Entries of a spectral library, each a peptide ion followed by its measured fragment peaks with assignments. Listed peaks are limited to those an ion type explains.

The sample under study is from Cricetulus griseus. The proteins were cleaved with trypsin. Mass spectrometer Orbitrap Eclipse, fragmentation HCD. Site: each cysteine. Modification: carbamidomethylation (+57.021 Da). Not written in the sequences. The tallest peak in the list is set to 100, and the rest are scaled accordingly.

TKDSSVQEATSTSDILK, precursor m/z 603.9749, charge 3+
147.1130 12 y(1)
161.0923 5 int. TS-CO
173.0924 7 b(3)²⁺
189.0873 6 int. TS
212.1397 5 b(2)-H2O
228.1347 6 int. VQ
230.1504 17 b(2)
258.1090 15 int. QE
260.1974 16 y(2)
329.1464 6 int. QEA
345.1779 7 b(3)
373.2820 12 y(3)
373.6887 14 b(7)²⁺
389.1679 6 int. DSSV
391.1472 6 int. STSD
438.2097 15 b(8)²⁺
459.2518 6 y(9)-H2O²⁺
488.3091 7 y(4)
501.2316 10 b(5)-H2O
519.2422 18 b(5)
575.3419 25 y(5)
587.8030 11 y(11)-H2O²⁺
590.3171 6 a(6)
597.9722 10 precursor-H2O³⁺
600.3005 15 b(6)-H2O
618.3111 40 b(6)
676.3893 45 y(6)
728.3597 6 b(7)-H2O
746.3703 26 b(7)
763.4214 84 y(7)
846.4570 6 y(8)-H2O
857.4022 6 b(8)-H2O
864.4691 100 y(8)
875.4127 27 b(8)
917.4964 15 y(9)-H2O
935.5063 37 y(9)
946.4501 14 b(9)
1046.5382 18 y(10)-H2O
1064.5491 28 y(10)
1175.5907 4 y(11)-NH3
How sure: 0.99